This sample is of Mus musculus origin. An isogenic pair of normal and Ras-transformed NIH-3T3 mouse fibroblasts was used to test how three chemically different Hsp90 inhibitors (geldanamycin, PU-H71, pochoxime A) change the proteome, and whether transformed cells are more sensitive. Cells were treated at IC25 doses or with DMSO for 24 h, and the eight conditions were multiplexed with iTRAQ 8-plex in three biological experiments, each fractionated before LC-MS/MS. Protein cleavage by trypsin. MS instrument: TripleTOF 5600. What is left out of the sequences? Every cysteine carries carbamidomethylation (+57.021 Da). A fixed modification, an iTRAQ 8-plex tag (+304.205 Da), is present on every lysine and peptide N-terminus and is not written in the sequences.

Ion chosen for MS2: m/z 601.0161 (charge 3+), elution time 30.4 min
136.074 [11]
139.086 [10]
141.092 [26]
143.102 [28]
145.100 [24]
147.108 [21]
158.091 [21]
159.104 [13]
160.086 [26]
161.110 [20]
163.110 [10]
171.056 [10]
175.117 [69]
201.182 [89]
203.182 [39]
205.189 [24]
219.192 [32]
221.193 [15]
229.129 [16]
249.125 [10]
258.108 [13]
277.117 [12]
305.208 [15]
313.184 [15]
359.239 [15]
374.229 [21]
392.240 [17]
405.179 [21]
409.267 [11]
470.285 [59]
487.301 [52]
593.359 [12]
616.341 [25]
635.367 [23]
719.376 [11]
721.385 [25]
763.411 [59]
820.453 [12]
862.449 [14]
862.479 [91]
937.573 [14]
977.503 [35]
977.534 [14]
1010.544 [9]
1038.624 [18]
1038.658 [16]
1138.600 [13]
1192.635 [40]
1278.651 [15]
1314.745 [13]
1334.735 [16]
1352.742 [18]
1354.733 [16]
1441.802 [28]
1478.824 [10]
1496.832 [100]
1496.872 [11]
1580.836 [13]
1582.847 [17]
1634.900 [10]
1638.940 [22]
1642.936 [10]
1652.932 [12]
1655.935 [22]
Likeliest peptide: SKDVFEQLAR - secure, 99%
Calculated monoisotopic mass: 1800.0355 Da; Precursor mass error: -5.0 ppm; Share of listed intensity explained: 34%; Backbone bonds with an ion: 8 of 9; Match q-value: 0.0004; From protein: DNA replication licensing factor MCM3 (Mcm3, P25206); Position in protein: 292-301; Species: Mus musculus; Neutral mass: 1800.026 Da; Residues whose order the peaks leave open: L8-A9
Labelled peaks:
175.117 → y1
359.239 → y3
487.301 → y4
616.341 → y5
763.411 → y6
862.479 → y7
977.503 → y8
392.240 → b1
470.285 → b3++
1038.624 → b4
593.359 → b5++
1314.745 → b6
158.091 → y1-NH3
229.129 → y2-NH3
313.184 → QLA internal